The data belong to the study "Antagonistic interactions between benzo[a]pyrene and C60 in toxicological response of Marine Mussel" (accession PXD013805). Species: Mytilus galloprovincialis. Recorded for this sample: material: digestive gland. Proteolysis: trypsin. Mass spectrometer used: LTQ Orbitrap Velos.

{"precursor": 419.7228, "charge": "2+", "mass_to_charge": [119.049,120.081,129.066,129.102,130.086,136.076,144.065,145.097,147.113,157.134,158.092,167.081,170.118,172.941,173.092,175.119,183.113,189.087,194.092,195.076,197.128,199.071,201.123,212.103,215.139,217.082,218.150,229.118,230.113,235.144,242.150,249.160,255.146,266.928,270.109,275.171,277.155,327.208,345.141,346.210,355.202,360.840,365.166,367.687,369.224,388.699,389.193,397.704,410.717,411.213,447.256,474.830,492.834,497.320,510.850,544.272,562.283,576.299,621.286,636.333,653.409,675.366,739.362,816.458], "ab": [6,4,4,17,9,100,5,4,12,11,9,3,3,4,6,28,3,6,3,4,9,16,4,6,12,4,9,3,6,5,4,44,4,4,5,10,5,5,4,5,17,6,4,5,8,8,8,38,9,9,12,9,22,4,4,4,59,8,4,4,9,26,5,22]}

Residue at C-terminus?
Lysine, symbol K.

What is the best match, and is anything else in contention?
YLDTAGAK
Confidence: 0.99

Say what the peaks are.
147.113: y1; 218.150: y2; 275.171: y3; 346.210: y4; 447.256: y5; 562.283: y6; 675.366: y7; 277.155: b2; 621.286: b6; 129.102: y1-H2O; 130.086: y1-NH3; 201.123: y2-NH3; 544.272: y6-H2O; 249.160: a2; 410.717: p-H2O 2+; 129.066: int(AG); 145.097: int(TA-CO); 173.092: int(TA); 189.087: int(DT-CO); 199.071: int(DT-H2O); 212.103: int(TAG-H2O); 217.082: int(DT); 229.118: int(LD); 230.113: int(TAG); 345.141: int(DTAG); 136.076: imm. Y